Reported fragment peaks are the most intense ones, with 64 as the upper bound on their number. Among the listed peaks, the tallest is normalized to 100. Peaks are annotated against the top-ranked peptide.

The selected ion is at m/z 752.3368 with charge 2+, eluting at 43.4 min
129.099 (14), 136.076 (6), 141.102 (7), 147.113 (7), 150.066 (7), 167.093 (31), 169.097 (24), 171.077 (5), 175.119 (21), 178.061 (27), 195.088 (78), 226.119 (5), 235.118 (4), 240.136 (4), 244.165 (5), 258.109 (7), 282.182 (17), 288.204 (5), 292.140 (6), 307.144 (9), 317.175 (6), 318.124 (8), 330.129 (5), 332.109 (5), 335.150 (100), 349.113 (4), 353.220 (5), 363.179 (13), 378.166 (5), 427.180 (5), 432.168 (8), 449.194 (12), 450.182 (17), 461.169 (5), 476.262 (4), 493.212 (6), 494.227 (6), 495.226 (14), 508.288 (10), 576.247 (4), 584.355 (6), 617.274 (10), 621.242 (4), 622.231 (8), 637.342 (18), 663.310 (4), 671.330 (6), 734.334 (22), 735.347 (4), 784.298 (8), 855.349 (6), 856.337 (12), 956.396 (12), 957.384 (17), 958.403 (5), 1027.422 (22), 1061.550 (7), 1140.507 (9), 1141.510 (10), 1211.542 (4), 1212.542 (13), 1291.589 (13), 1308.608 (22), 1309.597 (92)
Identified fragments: y1 +R at 175.119, y2 +C(cam) at 335.150, y3 +N(deam) at 450.182, y5 +GD at 622.231, y7 +AY at 856.337, y8 +T at 957.384, y10 +LA at 1141.510, y11 +A at 1212.542, y12 +P at 1309.597, b2 +GH at 195.088, b3 +P at 292.140, b4 +A at 363.179, b5 +L at 476.262, y2-NH3 at 318.124, y3-H2O at 432.168, y12-H2O at 1291.589, a2 at 167.093, int(PA-CO) at 141.102, int(PA) at 169.097, int(PAL) at 282.182, int(PALA) at 353.220, imm. Y at 136.076
Potential peptides:
* GHPALATAYGDN(deam)C(cam)R (prob. 98%)
PTMs: deamidation on N12 and carbamidomethylation on C13 | Molecular formula: C62H94N20O22S | Theoretical neutral mass: 1502.6572 Da | Explained intensity: 59% | Cleavages seen: 10 of 13 | Protein match: Uncharacterized protein (g.17744, A0A1B6F1K6) | Location: 172-185 | Observed mass: 1502.659 Da | Residues the ladder does not order: G1-H2, A8-Y9, G10-D11

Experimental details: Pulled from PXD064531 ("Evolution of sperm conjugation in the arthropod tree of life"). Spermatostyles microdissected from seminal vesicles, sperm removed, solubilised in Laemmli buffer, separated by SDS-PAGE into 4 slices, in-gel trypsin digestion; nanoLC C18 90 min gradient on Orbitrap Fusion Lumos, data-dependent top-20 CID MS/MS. Recorded for this sample: organism: Cuerna striata; material: spermatostyles (pooled from several males); extract: SDS-PAGE gel slice, in-gel tryptic digest; fraction: gel slice 4. Digestion: trypsin. Recorded on Orbitrap Fusion Lumos.